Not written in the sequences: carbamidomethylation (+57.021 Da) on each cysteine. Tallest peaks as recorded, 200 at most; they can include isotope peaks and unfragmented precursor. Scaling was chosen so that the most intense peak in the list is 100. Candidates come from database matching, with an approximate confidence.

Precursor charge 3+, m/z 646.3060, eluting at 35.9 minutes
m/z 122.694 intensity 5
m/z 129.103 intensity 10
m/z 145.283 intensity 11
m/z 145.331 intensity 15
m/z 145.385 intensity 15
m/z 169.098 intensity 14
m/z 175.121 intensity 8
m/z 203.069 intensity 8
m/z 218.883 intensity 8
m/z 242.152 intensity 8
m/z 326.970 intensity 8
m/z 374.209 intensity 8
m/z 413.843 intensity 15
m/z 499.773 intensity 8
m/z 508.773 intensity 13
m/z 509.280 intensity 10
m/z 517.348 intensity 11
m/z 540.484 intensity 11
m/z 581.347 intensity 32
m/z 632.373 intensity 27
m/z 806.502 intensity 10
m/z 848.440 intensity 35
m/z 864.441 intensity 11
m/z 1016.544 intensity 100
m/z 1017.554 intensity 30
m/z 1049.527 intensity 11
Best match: SDTNM[Oxidation]EQVPATN[Deamidated]DTIKR, 0.90
Modifications: oxidation on M5 and deamidation on N12
Monoisotopic mass: 1935.8844 Da
Precursor mass error: +6.1 ppm
Cleavages seen: 7 of 16
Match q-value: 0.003
Protein match: Mitogen-activated protein kinase kinase kinase 7 (MAP3K7, O43318)
Position in protein: 331-347
Organism: Homo sapiens
Residues whose order the peaks leave open: S1-D2, T3-V8, P9-A10, T14-K16
Fragment matches:
169.10 int. PA
175.12 y1
203.07 b2
374.21 y6^2+
499.77 y9-18^2+
508.77 y9^2+
517.35 y4
632.37 y5
848.44 y7
1016.54 y9
1017.55 y9 isotope

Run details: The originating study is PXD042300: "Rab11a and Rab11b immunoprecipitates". Sample species: Homo sapiens. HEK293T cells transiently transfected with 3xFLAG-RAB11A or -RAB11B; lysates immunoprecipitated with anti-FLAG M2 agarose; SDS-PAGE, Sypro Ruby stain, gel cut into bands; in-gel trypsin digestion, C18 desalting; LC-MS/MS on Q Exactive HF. Sample conditions: strain: HEK293T; material: cell lysate immunoprecipitate; genotype: transient overexpression of 3xFLAG-RAB11A; treatment: pull-down bait: FLAG-RAB11A; extract: anti-FLAG M2 immunoprecipitate, SDS-PAGE in-gel trypsin digest. Digested with trypsin. Peptides were fragmented with HCD and the spectra were recorded on Q Exactive HF.